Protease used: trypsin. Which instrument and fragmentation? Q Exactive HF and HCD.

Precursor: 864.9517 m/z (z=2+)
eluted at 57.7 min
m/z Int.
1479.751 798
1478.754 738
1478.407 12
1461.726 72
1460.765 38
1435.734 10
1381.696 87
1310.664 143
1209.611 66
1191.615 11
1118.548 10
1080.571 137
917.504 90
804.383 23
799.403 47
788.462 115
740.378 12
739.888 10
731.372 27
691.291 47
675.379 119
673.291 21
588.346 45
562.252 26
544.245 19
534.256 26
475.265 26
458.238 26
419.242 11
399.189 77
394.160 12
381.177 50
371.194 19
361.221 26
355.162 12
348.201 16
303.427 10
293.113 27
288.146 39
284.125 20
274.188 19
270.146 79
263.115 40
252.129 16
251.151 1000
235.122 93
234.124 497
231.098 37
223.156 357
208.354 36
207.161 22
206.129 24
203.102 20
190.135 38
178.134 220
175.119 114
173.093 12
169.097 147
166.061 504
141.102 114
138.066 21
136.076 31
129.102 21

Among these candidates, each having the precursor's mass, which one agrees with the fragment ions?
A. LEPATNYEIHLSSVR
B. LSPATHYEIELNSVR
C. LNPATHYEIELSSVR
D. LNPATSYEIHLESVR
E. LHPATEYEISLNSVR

Option E, LHPATEYEISLNSVR.

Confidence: confident
What each peak is: b2 = 251.151 | y13 13C = 1479.751 | y13 = 1478.754 | a2 = 223.156 | int PA = 169.097 | y11 = 1310.664 | y9 = 1080.571 | y6 = 675.379 | y7 = 788.462 | int PA-CO = 141.102 | y1 = 175.119 | y8 = 917.504 | y12 = 1381.696 | int PAT = 270.146 | int PATE = 399.189 | y13-NH3 = 1461.726 | y10 = 1209.611 | int PATEYE = 691.291 | y14-H2O++ = 799.403 | y5 = 588.346 | int TE = 231.098 | immonium Y = 136.076 | int EY = 293.113 | y13-NH3++ = 731.372 | int PATEY = 562.252 | y3 = 361.221 | y4 = 475.265 | y4-NH3 = 458.238 | int TE-CO = 203.102 | y2 = 274.188 | b3 = 348.201 | int AT = 173.093 | int TEY = 394.160 | y10-H2O = 1191.615 | b4 = 419.242 | y13++ = 739.888